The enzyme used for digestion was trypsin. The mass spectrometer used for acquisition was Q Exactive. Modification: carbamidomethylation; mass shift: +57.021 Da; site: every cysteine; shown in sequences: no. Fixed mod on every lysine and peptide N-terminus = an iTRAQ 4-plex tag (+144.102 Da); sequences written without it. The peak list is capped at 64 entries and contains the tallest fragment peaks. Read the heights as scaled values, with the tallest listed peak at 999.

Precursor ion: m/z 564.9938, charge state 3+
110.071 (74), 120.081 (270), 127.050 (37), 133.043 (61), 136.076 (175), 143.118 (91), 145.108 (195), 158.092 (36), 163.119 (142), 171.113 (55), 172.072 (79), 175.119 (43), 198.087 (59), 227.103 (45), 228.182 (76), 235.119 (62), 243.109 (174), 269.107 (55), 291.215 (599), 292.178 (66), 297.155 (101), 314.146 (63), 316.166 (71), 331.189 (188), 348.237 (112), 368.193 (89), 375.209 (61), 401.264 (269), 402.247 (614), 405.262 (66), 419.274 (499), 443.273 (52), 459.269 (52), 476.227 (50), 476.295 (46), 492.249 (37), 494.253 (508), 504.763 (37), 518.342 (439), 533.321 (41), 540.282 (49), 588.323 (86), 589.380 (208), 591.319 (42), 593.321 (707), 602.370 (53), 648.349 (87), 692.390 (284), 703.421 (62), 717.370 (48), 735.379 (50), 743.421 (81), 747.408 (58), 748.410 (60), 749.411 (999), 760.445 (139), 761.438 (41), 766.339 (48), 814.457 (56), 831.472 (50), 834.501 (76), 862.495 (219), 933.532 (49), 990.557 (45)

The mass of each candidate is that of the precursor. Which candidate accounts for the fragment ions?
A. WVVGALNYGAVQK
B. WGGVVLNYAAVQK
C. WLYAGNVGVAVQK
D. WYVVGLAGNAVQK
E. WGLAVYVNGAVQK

Answer: D
How many b and y ions match? 5 for A, 5 for B, 5 for C, 14 for D and 7 for E.

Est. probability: 0.99
Fragment ions:
m/z 136.076: imm Y
m/z 143.118: internal-GL-CO
m/z 145.108: intact tag
m/z 171.113: internal-GL
m/z 172.072: internal-GN
m/z 243.109: internal-AGN
m/z 291.215: y1
m/z 314.146: internal-AGNA
m/z 331.189: b1
m/z 401.264: y2-H2O
m/z 402.247: y2-NH3
m/z 419.274: y2
m/z 494.253: b2
m/z 518.342: y3
m/z 589.380: y4
m/z 593.321: b3
m/z 692.390: b4
m/z 703.421: y5
m/z 743.421: y6-NH3
m/z 749.411: b5
m/z 760.445: y6
m/z 814.457: y7-NH3
m/z 834.501: a6
m/z 862.495: b6
m/z 933.532: b7
m/z 990.557: b8